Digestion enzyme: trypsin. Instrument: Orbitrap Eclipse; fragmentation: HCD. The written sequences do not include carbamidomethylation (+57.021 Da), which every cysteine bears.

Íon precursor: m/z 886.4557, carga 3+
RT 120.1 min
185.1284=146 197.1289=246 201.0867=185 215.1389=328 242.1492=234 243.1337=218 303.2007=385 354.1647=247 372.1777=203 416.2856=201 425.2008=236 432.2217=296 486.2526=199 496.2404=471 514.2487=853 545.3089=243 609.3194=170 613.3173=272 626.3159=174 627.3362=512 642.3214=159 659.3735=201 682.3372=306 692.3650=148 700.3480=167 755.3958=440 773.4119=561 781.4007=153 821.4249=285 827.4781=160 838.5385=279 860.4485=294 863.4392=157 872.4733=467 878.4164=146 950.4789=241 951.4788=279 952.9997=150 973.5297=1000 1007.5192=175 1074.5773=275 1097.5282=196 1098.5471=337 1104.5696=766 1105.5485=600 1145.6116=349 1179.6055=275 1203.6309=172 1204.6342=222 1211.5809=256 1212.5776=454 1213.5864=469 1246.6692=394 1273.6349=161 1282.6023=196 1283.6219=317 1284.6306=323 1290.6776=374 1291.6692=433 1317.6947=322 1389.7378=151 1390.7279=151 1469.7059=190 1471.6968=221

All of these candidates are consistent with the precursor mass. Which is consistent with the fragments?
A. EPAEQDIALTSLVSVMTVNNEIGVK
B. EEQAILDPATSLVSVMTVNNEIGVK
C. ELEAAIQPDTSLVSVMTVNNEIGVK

Final answer: C, ELEAAIQPDTSLVSVMTVNNEIGVK.

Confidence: 99%
Peak assignments: 303.2007 -> y3, 416.2856 -> y4, 659.3735 -> y6, 773.4119 -> y7, 872.4733 -> y8, 973.5297 -> y9, 1104.5696 -> y10, 1203.6309 -> y11, 1290.6776 -> y12, 1389.7378 -> y13, 243.1337 -> b2, 372.1777 -> b3, 514.2487 -> b5, 627.3362 -> b6, 755.3958 -> b7, 1273.6349 -> y12-NH3, 1007.5192 -> y19-NH3^2+, 354.1647 -> b3-H2O, 425.2008 -> b4-H2O, 496.2404 -> b5-H2O, 609.3194 -> b6-H2O, 215.1389 -> a2, 486.2526 -> a5, 185.1284 -> internal-AI, 201.0867 -> internal-EA, 242.1492 -> internal-IQ, 613.3173 -> internal-PDTSLV, 1204.6342 -> y11 M+1